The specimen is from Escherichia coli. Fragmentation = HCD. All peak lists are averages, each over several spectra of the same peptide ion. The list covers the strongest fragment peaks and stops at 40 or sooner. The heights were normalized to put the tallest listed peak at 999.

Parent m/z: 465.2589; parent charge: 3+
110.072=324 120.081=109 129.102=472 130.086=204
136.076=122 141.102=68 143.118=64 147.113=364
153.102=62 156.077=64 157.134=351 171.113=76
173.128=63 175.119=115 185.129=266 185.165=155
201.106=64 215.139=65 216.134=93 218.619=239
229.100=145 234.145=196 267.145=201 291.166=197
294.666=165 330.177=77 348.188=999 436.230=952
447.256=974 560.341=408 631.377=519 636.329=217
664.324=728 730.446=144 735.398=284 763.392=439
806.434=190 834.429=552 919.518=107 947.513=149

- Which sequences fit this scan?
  {"E(-18.01)PARPMVAIVGGSK": "99%"}

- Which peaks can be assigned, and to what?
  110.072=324[?] 120.081=109[?] 129.102=472[y1-18] 130.086=204[y1-17]
136.076=122[?] 141.102=68[?] 143.118=64[int. VA-28] 147.113=364[y1]
153.102=62[?] 156.077=64[?] 157.134=351[int. AI-28] 171.113=76[int. VA]
173.128=63[?] 175.119=115[?] 185.129=266[int. AI] 185.165=155[?]
201.106=64[int. PM-28] 215.139=65[?] 216.134=93[y2-18] 218.619=239[b4^2+]
229.100=145[int. PM] 234.145=196[y2] 267.145=201[b5^2+] 291.166=197[y3]
294.666=165[?] 330.177=77[y4-18] 348.188=999[y4] 436.230=952[b4]
447.256=974[y5] 560.341=408[y6] 631.377=519[y7] 636.329=217[a6]
664.324=728[b6] 730.446=144[y8] 735.398=284[a7] 763.392=439[b7]
806.434=190[a8] 834.429=552[b8] 919.518=107[a9] 947.513=149[b9]